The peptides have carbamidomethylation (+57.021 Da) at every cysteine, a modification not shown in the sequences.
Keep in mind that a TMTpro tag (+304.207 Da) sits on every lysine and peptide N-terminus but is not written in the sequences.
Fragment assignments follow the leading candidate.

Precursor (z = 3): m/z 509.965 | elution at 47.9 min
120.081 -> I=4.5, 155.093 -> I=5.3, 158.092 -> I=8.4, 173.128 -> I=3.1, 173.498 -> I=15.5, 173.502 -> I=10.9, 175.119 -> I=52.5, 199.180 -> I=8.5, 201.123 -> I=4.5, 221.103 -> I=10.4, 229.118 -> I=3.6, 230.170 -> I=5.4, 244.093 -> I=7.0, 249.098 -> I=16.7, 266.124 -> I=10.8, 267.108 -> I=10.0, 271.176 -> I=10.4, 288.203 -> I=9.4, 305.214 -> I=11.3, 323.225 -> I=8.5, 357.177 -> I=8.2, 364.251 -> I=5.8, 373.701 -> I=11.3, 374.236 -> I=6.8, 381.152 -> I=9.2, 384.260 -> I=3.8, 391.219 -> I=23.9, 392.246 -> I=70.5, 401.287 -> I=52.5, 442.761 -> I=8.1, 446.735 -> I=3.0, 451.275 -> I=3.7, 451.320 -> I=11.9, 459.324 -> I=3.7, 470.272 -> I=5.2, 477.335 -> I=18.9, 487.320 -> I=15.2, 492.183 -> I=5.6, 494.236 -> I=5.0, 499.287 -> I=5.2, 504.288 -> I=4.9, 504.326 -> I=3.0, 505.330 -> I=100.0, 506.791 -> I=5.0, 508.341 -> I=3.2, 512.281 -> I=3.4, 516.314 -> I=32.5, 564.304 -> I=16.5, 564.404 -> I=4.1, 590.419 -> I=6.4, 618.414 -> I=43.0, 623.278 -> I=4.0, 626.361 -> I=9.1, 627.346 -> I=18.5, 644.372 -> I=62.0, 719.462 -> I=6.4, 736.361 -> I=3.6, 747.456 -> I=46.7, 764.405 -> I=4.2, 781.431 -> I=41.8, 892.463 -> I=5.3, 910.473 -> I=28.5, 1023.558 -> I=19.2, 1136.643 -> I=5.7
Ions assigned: 505.330 b2+, 392.246 b1+, 644.372 y5+, 401.287 y3+, 175.119 y1+, 747.456 b4+, 618.414 b3+, 781.431 y6+, 516.314 y4+, 910.473 y7+, 391.219 y6++, 1023.558 y8+, 477.335 a2+, 627.346 y5-NH3+, 249.098 int. EH-H2O, 564.304 b7++, 487.320 b2-H2O+, 305.214 cleaved tag, 266.124 int. HQ, 271.176 y2-NH3+, 267.108 int. EH, 288.203 y2+, 381.152 int. HQD, 626.361 y5-H2O+, 158.092 y1-NH3+, 357.177 int. QDL, 442.761 b5++, 244.093 int. QD, 719.462 a4+, 590.419 a3+, 364.251 a1+, 1136.643 y9+, 892.463 y7-H2O+, 499.287 y4-NH3+, 506.791 b6++, 494.236 int. HQDL, 504.288 precursor-NH3+++, 201.123 int. DL-CO, 764.405 y6-NH3+, 384.260 y3-NH3+, 229.118 int. DL, 512.281 y8++, 446.735 y7-H2O++
Sequence: SIIEHQDLLR
Posterior probability: 99%
Modifications: only the fixed ones
Intensity explained: 86%
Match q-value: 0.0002
Protein's organism: Rattus norvegicus
Precursor neutral mass: 1526.873 Da
Order not shown by the fragments: none

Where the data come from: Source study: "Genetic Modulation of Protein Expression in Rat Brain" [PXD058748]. The biological source of the sample is Rattus norvegicus. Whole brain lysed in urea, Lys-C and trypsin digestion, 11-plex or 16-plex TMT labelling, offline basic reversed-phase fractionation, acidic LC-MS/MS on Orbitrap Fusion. Sample details: material: whole brain. Digestion of the proteins employed trypsin. The spectra come from Orbitrap Fusion, and fragmentation was by HCD.